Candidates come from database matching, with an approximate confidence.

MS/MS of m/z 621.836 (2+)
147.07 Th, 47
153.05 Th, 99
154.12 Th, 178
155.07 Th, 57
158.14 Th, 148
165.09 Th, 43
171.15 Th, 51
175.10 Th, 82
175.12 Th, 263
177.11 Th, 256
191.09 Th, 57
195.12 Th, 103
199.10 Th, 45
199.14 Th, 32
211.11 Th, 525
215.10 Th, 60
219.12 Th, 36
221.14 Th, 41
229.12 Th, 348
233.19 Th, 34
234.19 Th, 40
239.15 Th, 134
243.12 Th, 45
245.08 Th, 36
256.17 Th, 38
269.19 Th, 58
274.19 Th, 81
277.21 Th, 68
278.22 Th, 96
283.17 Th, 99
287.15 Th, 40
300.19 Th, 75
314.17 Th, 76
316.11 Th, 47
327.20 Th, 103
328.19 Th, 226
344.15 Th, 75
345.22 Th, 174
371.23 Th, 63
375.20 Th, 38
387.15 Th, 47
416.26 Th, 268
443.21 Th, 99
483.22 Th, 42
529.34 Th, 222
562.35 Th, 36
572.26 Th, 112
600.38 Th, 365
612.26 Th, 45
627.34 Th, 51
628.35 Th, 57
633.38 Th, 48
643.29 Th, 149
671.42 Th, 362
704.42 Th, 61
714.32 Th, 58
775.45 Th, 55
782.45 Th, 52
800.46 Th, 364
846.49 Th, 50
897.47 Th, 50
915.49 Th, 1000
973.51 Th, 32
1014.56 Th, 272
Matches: {"(ac)-SVVDEAALAAVR": "99%"}
Matched intensity: 70%; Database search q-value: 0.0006; Observed mass: 1241.657 Da
Fragment assignments: 171.15 is internal VV-CO; 175.12 is y1; 199.14 is internal VV; 211.11 is b2-H2O; 215.10 is internal VD; 229.12 is b2; 245.08 is internal DE; 256.17 is internal AAL; 274.19 is y2; 300.19 is a3; 314.17 is internal VVD; 316.11 is internal DEA; 327.20 is internal AALA; 328.19 is b3; 344.15 is internal VDE; 345.22 is y3; 387.15 is internal DEAA; 416.26 is y4; 443.21 is b4; 529.34 is y5; 572.26 is b5; 600.38 is y6; 643.29 is b6; 671.42 is y7; 714.32 is b7; 782.45 is y8-H2O; 800.46 is y8; 897.47 is y9-H2O; 915.49 is y9; 1014.56 is y10

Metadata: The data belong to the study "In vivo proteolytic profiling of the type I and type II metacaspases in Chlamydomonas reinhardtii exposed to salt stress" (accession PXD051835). This one is from Chlamydomonas reinhardtii. Sample details: material: cells; extract: N-terminal peptides enriched by strong cation exchange; mix: wild type (light label) and metacaspase mutant (heavy label). Digestion enzyme: trypsin. The mass spectrometer used was Q Exactive HF, with HCD as the fragmentation method.